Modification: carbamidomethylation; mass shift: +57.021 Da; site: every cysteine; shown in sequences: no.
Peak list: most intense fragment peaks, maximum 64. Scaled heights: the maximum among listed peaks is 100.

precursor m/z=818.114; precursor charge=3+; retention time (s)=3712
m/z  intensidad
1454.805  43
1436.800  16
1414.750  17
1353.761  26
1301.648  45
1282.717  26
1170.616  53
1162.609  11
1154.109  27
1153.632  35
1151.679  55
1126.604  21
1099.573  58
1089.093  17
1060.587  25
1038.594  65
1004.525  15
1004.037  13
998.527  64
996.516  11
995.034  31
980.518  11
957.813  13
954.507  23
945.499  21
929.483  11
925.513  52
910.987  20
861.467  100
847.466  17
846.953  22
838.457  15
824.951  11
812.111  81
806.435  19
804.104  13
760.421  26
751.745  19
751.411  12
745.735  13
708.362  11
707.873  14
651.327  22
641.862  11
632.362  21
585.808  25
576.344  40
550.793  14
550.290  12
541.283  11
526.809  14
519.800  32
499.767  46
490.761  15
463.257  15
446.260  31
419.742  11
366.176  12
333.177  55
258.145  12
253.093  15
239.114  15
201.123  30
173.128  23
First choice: VTPQRTEIILMATHTQSVLGEK
Match confidence: 0.99
Calculated mass: 2451.3155 Da; Explained intensity: 84%; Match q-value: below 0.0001; Measured neutral mass: 2451.320 Da
Matched peaks:
333.177,y3
446.260,y4
632.362,y6
760.421,y7
861.467,y8
998.527,y9
499.767,y9(2+)
1099.573,y10
550.290,y10(2+)
1170.616,y11
585.808,y11(2+)
1301.648,y12
651.327,y12(2+)
1414.750,y13
707.873,y13(2+)
1126.604,y20(2+)
751.411,y20(3+)
201.123,b2
925.513,b8
463.257,b8(2+)
1038.594,b9
519.800,b9(2+)
1151.679,b10
576.344,b10(2+)
1282.717,b11
641.862,b11(2+)
1353.761,b12
1454.805,b13
846.953,b15(2+)
910.987,b16(2+)
954.507,b17(2+)
1004.037,b18(2+)
1060.587,b19(2+)
1089.093,b20(2+)
258.145,y2-H2O
980.518,y9-H2O
490.761,y9-H2O(2+)
541.283,y10-H2O(2+)
1436.800,b13-H2O
945.499,b17-H2O(2+)
995.034,b18-H2O(2+)
173.128,a2
812.111,precursor-H2O(3+)
239.114,internal TH
550.793,y10(2+) isotope
751.745,y20(3+) isotope

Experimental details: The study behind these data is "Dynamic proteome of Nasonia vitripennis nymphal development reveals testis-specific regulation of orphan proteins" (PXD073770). The sample was prepared from Nasonia vitripennis. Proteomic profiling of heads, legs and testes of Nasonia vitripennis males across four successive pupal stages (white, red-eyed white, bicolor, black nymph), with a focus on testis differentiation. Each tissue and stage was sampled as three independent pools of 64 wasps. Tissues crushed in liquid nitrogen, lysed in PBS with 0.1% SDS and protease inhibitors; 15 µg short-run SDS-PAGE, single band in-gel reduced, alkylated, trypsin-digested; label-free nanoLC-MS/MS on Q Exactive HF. The enzyme used for digestion was trypsin. The instrument was Q Exactive HF.